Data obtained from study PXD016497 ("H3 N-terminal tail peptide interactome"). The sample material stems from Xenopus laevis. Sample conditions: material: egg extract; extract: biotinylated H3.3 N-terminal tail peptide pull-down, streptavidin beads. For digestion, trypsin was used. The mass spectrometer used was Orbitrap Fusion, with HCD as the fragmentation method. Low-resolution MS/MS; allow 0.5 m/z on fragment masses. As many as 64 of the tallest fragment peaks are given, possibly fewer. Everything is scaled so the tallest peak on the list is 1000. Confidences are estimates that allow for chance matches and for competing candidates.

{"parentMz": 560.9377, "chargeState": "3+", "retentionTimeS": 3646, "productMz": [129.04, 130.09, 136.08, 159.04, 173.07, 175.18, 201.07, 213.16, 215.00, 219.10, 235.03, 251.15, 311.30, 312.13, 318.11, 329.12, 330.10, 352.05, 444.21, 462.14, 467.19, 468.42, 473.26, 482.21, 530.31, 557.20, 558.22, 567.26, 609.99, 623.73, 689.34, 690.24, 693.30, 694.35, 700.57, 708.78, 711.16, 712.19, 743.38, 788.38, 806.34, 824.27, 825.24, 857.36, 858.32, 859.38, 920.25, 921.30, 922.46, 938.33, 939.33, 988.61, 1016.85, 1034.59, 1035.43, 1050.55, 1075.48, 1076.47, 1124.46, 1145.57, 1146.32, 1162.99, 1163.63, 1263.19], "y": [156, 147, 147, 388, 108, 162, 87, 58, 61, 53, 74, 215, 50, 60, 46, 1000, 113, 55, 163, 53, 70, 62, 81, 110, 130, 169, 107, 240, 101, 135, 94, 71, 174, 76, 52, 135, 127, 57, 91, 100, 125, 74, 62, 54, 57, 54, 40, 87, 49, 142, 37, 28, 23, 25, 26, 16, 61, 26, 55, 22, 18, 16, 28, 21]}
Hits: {"LHTDDELNWLDPGR": "firm, 99%"}
Theoretical neutral mass: 1679.7903 Da
Precursor error: +0.5 ppm
Intensity explained: 51%
Bond coverage: 10 of 13
Residues whose order the peaks leave open: L1-H2, D5-E6, P12-G13
Interpreted peaks:
mz,ion
159.04,imm(W)
175.18,y1
215.00,y2-NH3
251.15,b2
312.13,y3-NH3
329.12,y3
352.05,b3
444.21,y4
467.19,b4
557.20,y5
693.30,b6-H2O
694.35,b6-H2O 13C
711.16,b6
712.19,b6 13C
743.38,y6
806.34,b7-H2O
824.27,b7
857.36,y7
938.33,b8
939.33,b8 13C
1124.46,b9